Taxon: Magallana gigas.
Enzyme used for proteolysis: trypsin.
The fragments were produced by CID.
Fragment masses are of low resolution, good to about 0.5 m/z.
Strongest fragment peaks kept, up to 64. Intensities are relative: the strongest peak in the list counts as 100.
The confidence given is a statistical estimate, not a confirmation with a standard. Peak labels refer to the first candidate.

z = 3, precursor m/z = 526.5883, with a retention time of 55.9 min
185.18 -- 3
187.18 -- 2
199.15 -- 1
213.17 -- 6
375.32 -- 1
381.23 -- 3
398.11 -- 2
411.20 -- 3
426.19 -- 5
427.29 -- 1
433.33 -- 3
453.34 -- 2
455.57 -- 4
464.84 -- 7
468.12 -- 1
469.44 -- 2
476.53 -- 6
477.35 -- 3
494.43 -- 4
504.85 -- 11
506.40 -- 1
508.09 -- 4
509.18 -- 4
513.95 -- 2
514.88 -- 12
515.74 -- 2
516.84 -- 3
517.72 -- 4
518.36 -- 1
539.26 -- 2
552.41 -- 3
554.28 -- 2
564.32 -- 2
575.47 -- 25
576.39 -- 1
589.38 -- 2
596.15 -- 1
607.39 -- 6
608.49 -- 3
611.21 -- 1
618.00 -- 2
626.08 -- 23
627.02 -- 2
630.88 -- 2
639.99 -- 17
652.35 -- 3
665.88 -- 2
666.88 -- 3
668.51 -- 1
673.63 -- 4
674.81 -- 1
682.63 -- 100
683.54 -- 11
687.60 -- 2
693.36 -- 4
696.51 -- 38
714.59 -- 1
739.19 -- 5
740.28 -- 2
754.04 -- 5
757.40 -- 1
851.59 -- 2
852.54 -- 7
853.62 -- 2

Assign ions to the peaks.
696.51 (y11++); 575.47 (y9++); 639.99 (y10++); 754.04 (y12++); 433.33 (y3)

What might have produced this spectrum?
1. ADLESQLKEMEER (very strong, 99%)

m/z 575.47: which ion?
The peak at m/z 575.47 comes from y9++, that is, the last 9 residues (SQLKEMEER), charge 2+.